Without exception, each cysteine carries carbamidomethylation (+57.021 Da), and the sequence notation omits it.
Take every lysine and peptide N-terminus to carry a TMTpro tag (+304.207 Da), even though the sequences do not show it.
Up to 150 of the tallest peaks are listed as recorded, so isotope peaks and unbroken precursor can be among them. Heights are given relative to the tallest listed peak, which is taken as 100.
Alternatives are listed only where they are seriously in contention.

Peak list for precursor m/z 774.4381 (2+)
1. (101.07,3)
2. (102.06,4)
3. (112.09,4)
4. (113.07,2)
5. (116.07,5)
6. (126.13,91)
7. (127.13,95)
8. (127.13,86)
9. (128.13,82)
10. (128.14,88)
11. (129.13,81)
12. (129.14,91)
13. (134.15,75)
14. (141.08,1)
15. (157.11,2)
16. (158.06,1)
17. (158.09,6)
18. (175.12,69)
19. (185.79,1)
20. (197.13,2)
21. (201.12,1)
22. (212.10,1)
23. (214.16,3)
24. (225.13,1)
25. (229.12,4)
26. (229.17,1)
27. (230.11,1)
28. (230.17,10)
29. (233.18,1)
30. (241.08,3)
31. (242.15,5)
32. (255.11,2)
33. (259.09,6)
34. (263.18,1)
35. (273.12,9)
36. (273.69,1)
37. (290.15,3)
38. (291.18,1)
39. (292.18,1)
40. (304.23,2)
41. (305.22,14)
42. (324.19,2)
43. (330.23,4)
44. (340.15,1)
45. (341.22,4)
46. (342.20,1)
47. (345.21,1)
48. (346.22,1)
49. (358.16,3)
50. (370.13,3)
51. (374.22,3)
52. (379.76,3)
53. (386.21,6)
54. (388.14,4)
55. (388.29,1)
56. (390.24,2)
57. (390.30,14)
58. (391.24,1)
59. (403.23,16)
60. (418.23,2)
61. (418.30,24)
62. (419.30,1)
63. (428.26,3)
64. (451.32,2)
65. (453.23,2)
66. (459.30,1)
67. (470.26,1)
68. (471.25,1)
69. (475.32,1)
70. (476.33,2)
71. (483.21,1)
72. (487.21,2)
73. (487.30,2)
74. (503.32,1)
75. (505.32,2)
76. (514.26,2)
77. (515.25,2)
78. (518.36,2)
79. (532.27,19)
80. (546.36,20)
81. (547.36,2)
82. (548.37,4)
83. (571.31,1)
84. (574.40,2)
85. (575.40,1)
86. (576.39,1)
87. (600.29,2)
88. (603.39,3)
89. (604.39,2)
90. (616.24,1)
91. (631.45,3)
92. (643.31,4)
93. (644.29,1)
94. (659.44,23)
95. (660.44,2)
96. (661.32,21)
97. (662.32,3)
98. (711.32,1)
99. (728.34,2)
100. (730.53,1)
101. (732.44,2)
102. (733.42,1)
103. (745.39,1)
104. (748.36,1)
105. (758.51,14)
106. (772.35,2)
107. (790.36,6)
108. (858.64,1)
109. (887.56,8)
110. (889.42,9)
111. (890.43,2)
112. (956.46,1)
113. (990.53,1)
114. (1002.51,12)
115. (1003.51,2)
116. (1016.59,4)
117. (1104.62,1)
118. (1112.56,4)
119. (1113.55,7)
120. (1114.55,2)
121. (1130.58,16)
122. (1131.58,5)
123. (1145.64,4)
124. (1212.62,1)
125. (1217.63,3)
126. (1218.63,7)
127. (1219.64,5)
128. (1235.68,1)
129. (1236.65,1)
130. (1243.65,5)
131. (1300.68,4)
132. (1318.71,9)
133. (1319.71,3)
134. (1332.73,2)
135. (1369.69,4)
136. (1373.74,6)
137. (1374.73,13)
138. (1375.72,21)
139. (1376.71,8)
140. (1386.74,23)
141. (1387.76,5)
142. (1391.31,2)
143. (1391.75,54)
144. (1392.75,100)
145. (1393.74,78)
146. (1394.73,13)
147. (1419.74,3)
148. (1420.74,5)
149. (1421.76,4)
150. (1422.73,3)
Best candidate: IQLVEEELDR
Estimated confidence: 0.99
Formula: C61[13C]7H115N15[15N]2O23 | Theoretical neutral mass: 1546.8527 Da | Residues the ladder does not order: none
Matched peaks: 127.13 -> tag reporter, 129.14 -> tag reporter, 126.13 -> tag reporter, 128.14 -> tag reporter, 127.13 -> tag reporter, 128.13 -> tag reporter, 129.13 -> tag reporter, 134.15 -> tag reporter, 175.12 -> y1, 418.30 -> b1, 659.44 -> b3, 661.32 -> y5, 546.36 -> b2, 532.27 -> y4, 403.23 -> y3, 1130.58 -> y9, 758.51 -> b4, 305.22 -> cleaved tag, 390.30 -> a1, 1002.51 -> y8, 889.42 -> y7, 273.12 -> y2-NH3, 887.56 -> b5, 1113.55 -> y9-NH3, 158.09 -> y1-NH3, 790.36 -> y6, 259.09 -> int EE, 386.21 -> y3-NH3, 1131.58 -> y9+i, 242.15 -> int QL, 102.06 -> imm(E), 1112.56 -> y9-H2O, 229.12 -> int VE, 1016.59 -> b6, 112.09 -> imm(R-NH3), 1145.64 -> b7, 341.22 -> int QLV, 388.14 -> int EEE, 643.31 -> y5-H2O, 290.15 -> y2, 241.08 -> int EE-H2O, 631.45 -> a3, 101.07 -> imm(Q), 358.16 -> int VEE, 370.13 -> int EEE-H2O, 662.32 -> y5+i, 214.16 -> int QL-CO, 772.35 -> y6-H2O, 324.19 -> int LVE-H2O, 157.11 -> y1-H2O, 890.43 -> y7+i, 514.26 -> y4-H2O, 1114.55 -> y9-NH3+i, 518.36 -> a2, 547.36 -> b2+i, 1003.51 -> y8+i, 515.25 -> y4-NH3, 201.12 -> int VE-CO, 340.15 -> int VEE-H2O, 471.25 -> int LVEE, 419.30 -> b1+i, 342.20 -> int LVE, 644.29 -> y5-NH3

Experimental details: Taxon: Mus musculus. Experimental condition: material: medial prefrontal cortex. Digestion protease: trypsin. MS/MS acquired on Orbitrap Fusion Lumos.